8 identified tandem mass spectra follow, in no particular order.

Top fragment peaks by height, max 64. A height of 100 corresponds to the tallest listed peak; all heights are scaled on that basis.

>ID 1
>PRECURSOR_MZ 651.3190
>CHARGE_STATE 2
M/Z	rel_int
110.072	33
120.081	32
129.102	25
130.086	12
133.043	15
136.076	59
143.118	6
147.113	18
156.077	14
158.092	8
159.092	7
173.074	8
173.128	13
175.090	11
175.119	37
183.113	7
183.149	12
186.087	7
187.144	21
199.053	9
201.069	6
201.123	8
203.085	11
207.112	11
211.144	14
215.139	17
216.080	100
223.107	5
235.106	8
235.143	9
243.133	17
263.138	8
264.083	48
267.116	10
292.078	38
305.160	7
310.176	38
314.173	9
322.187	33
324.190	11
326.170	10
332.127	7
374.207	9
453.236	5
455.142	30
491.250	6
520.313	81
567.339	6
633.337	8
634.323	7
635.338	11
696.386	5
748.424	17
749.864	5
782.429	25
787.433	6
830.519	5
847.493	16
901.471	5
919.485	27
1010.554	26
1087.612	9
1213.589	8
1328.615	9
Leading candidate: C[Carbamidomethyl]MYVLDPIYK (secure, 99%)
Formula: C60H92N12O16S2; Order not fixed by the main ion series: C1-M2, P7-I8
Peak labels: 147.113 y1; 310.176 y2; 520.313 y4; 635.338 y5; 748.424 y6; 847.493 y7; 1010.554 y8; 292.078 b2; 455.142 b3; 129.102 y1-H2O; 130.086 y1-NH3; 133.043 a1; 264.083 a2; 326.170 internal LDP; 374.207 internal PIY; 491.250 internal YVLD; 136.076 imm Y

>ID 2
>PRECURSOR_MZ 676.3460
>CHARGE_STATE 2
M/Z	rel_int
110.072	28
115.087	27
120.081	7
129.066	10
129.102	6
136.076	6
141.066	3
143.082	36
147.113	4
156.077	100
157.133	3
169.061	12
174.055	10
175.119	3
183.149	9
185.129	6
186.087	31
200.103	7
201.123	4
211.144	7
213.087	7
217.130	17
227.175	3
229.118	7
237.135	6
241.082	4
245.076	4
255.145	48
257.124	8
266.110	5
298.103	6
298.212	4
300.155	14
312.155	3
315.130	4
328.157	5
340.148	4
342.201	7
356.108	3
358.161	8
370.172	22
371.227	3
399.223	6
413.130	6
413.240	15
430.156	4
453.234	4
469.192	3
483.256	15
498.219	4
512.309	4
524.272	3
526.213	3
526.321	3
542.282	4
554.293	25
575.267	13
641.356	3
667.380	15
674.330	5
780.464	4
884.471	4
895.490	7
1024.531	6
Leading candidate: AAGQEDLLALDVH (secure, 99%)
Formula: C58H94N16O21; Order not fixed by the main ion series: none
Peak labels: 156.077 y1; 255.145 y2; 370.172 y3; 483.256 y4; 554.293 y5; 667.380 y6; 780.464 y7; 895.490 y8; 1024.531 y9; 143.082 b2; 200.103 b3; 237.135 y2-H2O; 115.087 a2; 129.066 internal AG; 157.133 internal LA-CO; 185.129 internal LA; 186.087 internal GQ; 201.123 internal DL-CO; 227.175 internal LL; 229.118 internal DL; 245.076 internal ED; 257.124 internal AGQ; 298.212 internal LLA; 300.155 internal ALD; 315.130 internal GQE; 340.148 internal EDL-H2O; 342.201 internal DLL; 358.161 internal EDL; 399.223 internal ALDV; 413.240 internal DLLA; 430.156 internal GQED; 110.072 imm H

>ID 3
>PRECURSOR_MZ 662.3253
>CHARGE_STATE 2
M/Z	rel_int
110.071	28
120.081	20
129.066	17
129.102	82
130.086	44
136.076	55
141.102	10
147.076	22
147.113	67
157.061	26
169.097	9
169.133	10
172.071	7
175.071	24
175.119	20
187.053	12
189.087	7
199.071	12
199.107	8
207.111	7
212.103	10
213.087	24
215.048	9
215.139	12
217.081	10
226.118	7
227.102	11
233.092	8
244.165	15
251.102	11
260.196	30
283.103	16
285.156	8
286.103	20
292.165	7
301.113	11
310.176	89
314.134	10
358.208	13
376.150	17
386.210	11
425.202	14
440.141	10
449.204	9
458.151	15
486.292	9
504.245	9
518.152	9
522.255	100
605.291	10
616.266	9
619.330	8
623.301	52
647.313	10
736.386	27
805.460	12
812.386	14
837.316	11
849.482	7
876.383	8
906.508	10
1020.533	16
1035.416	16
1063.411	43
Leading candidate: SSEGNLITPDYK (secure, 99%)
Formula: C57H90N14O22; Order not fixed by the main ion series: G4-L6
Peak labels: 147.113 y1; 310.176 y2; 425.202 y3; 522.255 y4; 623.301 y5; 736.386 y6; 1020.533 y9; 175.071 b2; 129.102 y1-H2O; 130.086 y1-NH3; 292.165 y2-H2O; 504.245 y4-H2O; 605.291 y5-H2O; 157.061 b2-H2O; 286.103 b3-H2O; 458.151 b5-NH3; 147.076 a2; 172.071 internal GN; 189.087 internal SE-CO; 199.071 internal SE-H2O; 199.107 internal TP; 213.087 internal PD; 215.139 internal IT; 217.081 internal SE; 283.103 internal EGN-H2O; 285.156 internal GNL; 301.113 internal EGN; 314.134 internal TPD; 376.150 internal PDY; 136.076 imm Y

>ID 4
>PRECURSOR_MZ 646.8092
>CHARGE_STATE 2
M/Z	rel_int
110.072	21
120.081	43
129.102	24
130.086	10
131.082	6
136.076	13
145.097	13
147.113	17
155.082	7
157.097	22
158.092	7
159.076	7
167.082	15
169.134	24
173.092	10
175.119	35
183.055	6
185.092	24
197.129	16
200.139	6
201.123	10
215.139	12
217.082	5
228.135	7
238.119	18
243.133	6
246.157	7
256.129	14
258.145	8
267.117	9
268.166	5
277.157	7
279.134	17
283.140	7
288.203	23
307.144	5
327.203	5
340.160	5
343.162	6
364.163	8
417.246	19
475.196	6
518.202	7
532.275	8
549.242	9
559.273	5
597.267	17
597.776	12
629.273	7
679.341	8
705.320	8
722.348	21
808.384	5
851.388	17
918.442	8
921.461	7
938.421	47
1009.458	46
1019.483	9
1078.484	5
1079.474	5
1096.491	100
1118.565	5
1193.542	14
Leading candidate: VPSASEW[Trp->Kynurenin]DELR (probable, 90%)
Formula: C55H85N15O21; Order not fixed by the main ion series: none
Peak labels: 175.119 y1; 288.203 y2; 417.246 y3; 532.275 y4; 722.348 y5; 851.388 y6; 938.421 y7; 1009.458 y8; 1096.491 y9; 1193.542 y10; 197.129 b2; 158.092 y1-NH3; 705.320 y5-NH3; 1078.484 y9-H2O; 1079.474 y9-NH3; 169.134 a2; 131.082 internal SA-CO; 157.097 internal PS-CO; 159.076 internal SA; 167.082 internal PS-H2O; 185.092 internal PS; 215.139 internal EL-CO; 217.082 internal SE; 238.119 internal PSA-H2O; 243.133 internal EL; 256.129 internal PSA; 343.162 internal PSAS

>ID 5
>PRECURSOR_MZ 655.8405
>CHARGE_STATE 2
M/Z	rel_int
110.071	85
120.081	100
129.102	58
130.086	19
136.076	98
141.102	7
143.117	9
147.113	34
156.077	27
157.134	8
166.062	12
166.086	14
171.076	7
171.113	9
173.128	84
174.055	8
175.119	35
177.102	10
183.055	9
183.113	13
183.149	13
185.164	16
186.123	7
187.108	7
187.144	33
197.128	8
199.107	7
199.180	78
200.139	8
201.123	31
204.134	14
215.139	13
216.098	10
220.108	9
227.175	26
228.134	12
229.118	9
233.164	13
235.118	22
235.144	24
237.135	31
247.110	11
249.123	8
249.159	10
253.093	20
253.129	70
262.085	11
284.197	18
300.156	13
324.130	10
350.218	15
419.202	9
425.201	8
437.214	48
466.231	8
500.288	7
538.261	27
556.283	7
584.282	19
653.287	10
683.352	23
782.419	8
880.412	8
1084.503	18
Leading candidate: LLGFNLDTPSPH (secure, 99%)
Formula: C60H91N15O18; Order not fixed by the main ion series: N5-L6, P9-S10
Peak labels: 156.077 y1; 253.129 y2; 437.214 y4; 538.261 y5; 653.287 y6; 880.412 y8; 1084.503 y10; 227.175 b2; 284.197 b3; 235.118 y2-H2O; 419.202 y4-H2O; 199.180 a2; 110.071 imm H; 120.081 imm F

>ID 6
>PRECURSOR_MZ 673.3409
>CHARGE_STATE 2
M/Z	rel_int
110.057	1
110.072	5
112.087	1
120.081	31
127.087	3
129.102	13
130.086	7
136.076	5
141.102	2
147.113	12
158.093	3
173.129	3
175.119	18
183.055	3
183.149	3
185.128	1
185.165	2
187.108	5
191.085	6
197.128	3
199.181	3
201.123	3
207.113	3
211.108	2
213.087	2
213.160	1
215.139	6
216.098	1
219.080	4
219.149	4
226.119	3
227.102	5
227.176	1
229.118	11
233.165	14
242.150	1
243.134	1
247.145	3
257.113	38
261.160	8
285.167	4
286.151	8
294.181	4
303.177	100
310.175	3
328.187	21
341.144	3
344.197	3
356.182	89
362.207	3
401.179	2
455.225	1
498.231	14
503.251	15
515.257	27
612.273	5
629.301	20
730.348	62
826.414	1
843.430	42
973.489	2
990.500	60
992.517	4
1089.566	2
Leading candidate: [Formyl]-DLVFITNPDQR (probable, 90%)
Formula: C59H92N16O20; Order not fixed by the main ion series: D1-L2, P8-D9
Peak labels: 175.119 y1; 303.177 y2; 515.257 y4; 629.301 y5; 730.348 y6; 843.430 y7; 990.500 y8; 1089.566 y9; 257.113 b2; 356.182 b3; 503.251 b4; 158.093 y1-NH3; 285.167 y2-H2O; 286.151 y2-NH3; 401.179 y3-NH3; 498.231 y4-NH3; 612.273 y5-NH3; 229.118 a2; 328.187 a3; 185.165 internal LV-CO; 197.128 internal IT-H2O; 213.087 internal PD; 213.160 internal LV; 215.139 internal IT; 216.098 internal TN; 219.149 internal VF-CO; 233.165 internal FI-CO; 247.145 internal VF; 261.160 internal FI; 341.144 internal PDQ; 344.197 internal FIT-H2O; 362.207 internal FIT; 112.087 imm R-NH3; 120.081 imm F

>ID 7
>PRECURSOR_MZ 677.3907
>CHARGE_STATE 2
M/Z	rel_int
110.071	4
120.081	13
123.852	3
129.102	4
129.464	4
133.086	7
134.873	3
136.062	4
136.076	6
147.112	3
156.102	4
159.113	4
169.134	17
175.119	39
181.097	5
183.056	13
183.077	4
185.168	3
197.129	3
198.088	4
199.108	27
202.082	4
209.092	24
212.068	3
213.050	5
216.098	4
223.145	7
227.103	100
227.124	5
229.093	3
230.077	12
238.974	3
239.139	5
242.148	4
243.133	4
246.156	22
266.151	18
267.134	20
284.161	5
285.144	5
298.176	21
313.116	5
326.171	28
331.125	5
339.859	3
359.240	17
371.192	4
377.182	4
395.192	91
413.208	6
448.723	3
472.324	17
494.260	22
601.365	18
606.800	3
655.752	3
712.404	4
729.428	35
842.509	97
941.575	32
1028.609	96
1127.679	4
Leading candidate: [Formyl]-TPVSVLQELLAR (probable, 90%)
Formula: C60H104N16O19; Order not fixed by the main ion series: T1-P2
Peak labels: 175.119 y1; 246.156 y2; 359.240 y3; 472.324 y4; 601.365 y5; 729.428 y6; 842.509 y7; 941.575 y8; 1028.609 y9; 1127.679 y10; 227.103 b2; 326.171 b3; 413.208 b4; 712.404 y6-NH3; 209.092 b2-H2O; 395.192 b4-H2O; 494.260 b5-H2O; 199.108 a2; 298.176 a3; 169.134 internal PV-CO; 197.129 internal PV; 242.148 internal LQ; 243.133 internal EL; 266.151 internal PVS-H2O; 284.161 internal PVS; 371.192 internal LQE

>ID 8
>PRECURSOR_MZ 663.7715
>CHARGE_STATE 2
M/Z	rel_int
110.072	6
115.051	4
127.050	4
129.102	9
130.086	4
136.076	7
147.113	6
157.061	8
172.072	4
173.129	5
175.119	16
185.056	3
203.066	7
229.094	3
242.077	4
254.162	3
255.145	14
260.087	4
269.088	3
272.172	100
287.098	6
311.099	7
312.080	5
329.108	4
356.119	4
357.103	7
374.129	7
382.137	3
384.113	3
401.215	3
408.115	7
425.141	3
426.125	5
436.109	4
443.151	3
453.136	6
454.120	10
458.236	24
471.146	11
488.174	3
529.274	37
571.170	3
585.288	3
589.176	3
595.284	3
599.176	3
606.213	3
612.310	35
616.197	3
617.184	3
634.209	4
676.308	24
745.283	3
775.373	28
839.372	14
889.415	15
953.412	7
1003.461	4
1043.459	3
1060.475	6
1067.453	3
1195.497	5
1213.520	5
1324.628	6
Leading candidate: SN[Deamidated]GNNYM[Oxidation]AGEPR (secure, 99%)
Formula: C52H79N17O22S; Order not fixed by the main ion series: S1-N2
Peak labels: 175.119 y1; 272.172 y2; 401.215 y3; 458.236 y4; 529.274 y5; 676.308 y6; 839.372 y7; 953.412 y8; 1067.453 y9; 203.066 b2; 260.087 b3; 374.129 b4; 488.174 b5; 254.162 y2-H2O; 255.145 y2-NH3; 612.310 y6-CH4SO; 775.373 y7-CH4SO; 889.415 y8-CH4SO; 1003.461 y9-CH4SO; 1060.475 y10-CH4SO; 185.056 b2-H2O; 242.077 b3-H2O; 356.119 b4-H2O; 357.103 b4-NH3; 471.146 b5-NH3; 634.209 b6-NH3; 172.072 internal GN; 229.094 internal NN; 287.098 internal N[Deamidated]GN; 136.076 imm Y

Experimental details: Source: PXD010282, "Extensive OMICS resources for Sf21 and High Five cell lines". Organisms in this study: Spodoptera frugiperda and Trichoplusia ni. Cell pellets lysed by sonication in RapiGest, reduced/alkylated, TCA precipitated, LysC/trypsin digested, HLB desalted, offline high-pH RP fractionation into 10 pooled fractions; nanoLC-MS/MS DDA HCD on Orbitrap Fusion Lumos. Protein cleavage by trypsin. These are deconvoluted peaks, so an ion of higher charge, the precursor included, can appear at its 1+ m/z.